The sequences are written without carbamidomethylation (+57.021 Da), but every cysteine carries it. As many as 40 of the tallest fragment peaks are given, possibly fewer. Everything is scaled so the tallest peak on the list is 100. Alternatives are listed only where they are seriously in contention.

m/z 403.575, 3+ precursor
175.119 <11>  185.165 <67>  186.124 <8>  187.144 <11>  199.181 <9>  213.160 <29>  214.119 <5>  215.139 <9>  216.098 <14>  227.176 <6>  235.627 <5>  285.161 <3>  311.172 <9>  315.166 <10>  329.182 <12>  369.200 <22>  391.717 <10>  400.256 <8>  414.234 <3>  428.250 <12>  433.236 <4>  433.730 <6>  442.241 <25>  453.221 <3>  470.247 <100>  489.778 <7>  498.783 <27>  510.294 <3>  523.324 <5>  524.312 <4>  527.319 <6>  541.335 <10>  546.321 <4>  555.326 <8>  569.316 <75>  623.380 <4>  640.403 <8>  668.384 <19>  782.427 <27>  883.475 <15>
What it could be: {"VLLTNVVTGHR": "high"}
PTMs: none | Molecular formula: C53H93N17O15 | Measured neutral mass: 1207.703 Da | Order taken from the database: G9-H10
Matched peaks: y1+ = 175.119; a2+ = 185.165; int(NV-CO) = 186.124; int(LT-CO) = 187.144; int(LL-CO) = 199.181; b2+ = 213.160; int(NV) = 214.119; int(LT) = 215.139; int(TN) = 216.098; int(LL) = 227.176; y4++ = 235.627; y5++ = 285.161; int(LTN-H2O) = 311.172; int(TNV) = 315.166; int(LTN) = 329.182; y3+ = 369.200; y7++ = 391.717; int(TNVV) = 414.234; int(LTNV) = 428.250; y8-H2O++ = 433.236; y8-NH3++ = 433.730; y8++ = 442.241; y4-NH3+ = 453.221; y4+ = 470.247; y9-H2O++ = 489.778; y9++ = 498.783; b5-H2O+ = 523.324; b5-NH3+ = 524.312; b5+ = 541.335; y10-H2O++ = 546.321; y10++ = 555.326; y5+ = 569.316; b6-NH3+ = 623.380; b6+ = 640.403; y6+ = 668.384; y7+ = 782.427; y8+ = 883.475

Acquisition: Recorded for this sample: run type: standard. The data were collected using HCD fragmentation. These are synthetic peptides, not a digest.